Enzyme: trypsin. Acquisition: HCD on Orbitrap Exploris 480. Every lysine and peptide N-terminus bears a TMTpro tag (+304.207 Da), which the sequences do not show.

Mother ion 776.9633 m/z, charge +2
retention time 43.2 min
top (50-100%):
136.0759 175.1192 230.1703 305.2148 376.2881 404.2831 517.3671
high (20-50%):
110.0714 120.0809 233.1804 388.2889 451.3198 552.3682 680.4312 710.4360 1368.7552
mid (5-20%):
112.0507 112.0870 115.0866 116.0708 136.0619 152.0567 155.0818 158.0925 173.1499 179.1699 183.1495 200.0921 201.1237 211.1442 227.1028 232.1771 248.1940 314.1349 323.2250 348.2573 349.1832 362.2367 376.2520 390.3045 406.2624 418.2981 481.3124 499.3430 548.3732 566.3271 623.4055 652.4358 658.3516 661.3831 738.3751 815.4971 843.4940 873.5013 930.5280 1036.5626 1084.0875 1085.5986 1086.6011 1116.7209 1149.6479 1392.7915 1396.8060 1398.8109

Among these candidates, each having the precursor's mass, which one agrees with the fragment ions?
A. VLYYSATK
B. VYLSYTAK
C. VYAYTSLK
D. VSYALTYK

Best fit: A
Number of matched b and y ions: 12 for A, 7 for B, 3 for C and 3 for D.

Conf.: 99%
Fragment matches: immonium Y at 136.0759, tag ion at 305.2148, a1 at 376.2881, b1 at 404.2831, y1 at 451.3198, b2 at 517.3671, y2 at 552.3682, y7-H2O(2+) at 566.3271, y3 at 623.4055, a3 at 652.4358, b3 at 680.4312, y4 at 710.4360, a4 at 815.4971, b4 at 843.4940, y5 at 873.5013, b5 at 930.5280, y6 at 1036.5626, y7 at 1149.6479